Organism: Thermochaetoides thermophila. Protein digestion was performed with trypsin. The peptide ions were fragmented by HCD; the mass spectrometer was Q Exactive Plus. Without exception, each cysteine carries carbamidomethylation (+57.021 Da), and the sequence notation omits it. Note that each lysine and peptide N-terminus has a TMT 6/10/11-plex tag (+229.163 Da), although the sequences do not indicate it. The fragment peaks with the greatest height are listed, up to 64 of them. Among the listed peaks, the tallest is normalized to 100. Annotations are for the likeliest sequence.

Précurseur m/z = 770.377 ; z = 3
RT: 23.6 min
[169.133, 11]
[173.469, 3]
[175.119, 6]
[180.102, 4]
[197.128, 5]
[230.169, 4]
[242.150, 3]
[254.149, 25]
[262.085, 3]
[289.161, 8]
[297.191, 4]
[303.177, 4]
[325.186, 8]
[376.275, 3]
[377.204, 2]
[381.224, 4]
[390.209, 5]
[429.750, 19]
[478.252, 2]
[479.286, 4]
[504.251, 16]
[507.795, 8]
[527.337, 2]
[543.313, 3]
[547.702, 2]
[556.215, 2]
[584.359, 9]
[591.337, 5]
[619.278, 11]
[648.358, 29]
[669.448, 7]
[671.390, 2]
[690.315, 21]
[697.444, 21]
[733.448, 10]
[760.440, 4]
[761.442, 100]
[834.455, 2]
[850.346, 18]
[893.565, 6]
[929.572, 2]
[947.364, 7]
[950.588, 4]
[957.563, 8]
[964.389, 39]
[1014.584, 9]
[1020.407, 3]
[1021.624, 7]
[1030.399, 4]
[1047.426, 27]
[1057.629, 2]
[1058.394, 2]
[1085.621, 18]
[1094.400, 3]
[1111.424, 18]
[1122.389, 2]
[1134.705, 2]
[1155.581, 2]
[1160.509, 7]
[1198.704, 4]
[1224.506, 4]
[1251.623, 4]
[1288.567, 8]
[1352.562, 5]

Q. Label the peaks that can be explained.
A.
* 175.12 = y1 +R
* 303.18 = y3 +GA
* 390.21 = y4 +S
* 504.25 = y5 +N
* 619.28 = y6 +D
* 690.32 = y7 +A
* 850.35 = y8 +C
* 964.39 = y9 +N
* 1111.42 = y10 +M[Oxidation]
* 556.22 = y10^2
* 1224.51 = y11 +I
* 1352.56 = y13 +GA
* 377.20 = b1 +M[Oxidation]
* 478.25 = b2 +T
* 591.34 = b3 +L
* 648.36 = b4 +G
* 761.44 = b5 +L
* 957.56 = b7 +PV
* 1014.58 = b8 +G
* 1085.62 = b9 +A
* 1198.70 = b10 +I
* 947.36 = y9-17
* 1047.43 = y10-64
* 1094.40 = y10-17
* 547.70 = y10-17^2
* 1160.51 = y11-64
* 1288.57 = y13-64
* 527.34 = b3-64
* 584.36 = b4-64
* 697.44 = b5-64
* 893.57 = b7-64
* 950.59 = b8-64
* 1021.62 = b9-64
* 1134.71 = b10-64
* 733.45 = a5
* 929.57 = a7
* 1057.63 = a9
* 169.13 = int(PV-28)
* 197.13 = int(PV)
* 242.15 = int(GAI)
* 254.15 = int(PVG)
* 262.09 = int(M[Oxidation]N)
* 325.19 = int(PVGA)
* 230.17 = cleaved tag

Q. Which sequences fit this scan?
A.
- M[Oxidation]TLGLPVGAIM[Oxidation]NCADNSGAR (0.99)

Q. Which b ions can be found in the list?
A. b1, b2, b3, b4, b5, b7, b8, b9 and b10.

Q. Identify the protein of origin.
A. 60S ribosomal protein l23-like protein (CTHT_0074440, G0SI44, Chaetomium thermophilum), residues 15 to 34.